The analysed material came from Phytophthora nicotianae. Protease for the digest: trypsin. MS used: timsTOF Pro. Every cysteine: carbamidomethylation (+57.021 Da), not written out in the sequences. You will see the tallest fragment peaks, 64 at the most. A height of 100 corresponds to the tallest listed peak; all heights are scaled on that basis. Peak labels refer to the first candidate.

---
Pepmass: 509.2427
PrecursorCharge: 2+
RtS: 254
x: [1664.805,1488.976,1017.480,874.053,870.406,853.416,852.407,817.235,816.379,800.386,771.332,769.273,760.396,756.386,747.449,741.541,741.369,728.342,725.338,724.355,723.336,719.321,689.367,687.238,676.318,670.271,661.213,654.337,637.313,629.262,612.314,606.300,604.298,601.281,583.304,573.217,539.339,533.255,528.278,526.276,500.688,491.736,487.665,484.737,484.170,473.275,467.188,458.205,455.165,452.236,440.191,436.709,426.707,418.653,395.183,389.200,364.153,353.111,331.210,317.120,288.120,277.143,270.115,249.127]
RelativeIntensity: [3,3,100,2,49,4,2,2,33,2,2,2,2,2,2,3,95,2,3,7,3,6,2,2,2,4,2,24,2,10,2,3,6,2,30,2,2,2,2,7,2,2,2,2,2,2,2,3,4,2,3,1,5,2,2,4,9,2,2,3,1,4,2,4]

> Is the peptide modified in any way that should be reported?
No, there is none to report.

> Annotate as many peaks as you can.
526.28 y(4), 583.30 y(5), 654.34 y(6), 741.37 y(7), 870.41 y(8), 364.15 b(3), 728.34 b(7), 637.31 y(6)-NH3, 852.41 y(8)-H2O, 426.71 y(8)-H2O^2+, 249.13 a(2), 1017.48 prec, 288.12 int ESA

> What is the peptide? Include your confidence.
FESAGHVDR
Reliability: high
Alternative assignments: none

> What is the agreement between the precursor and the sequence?
Calculated m/z 509.2411 implies an error of +3.2 ppm.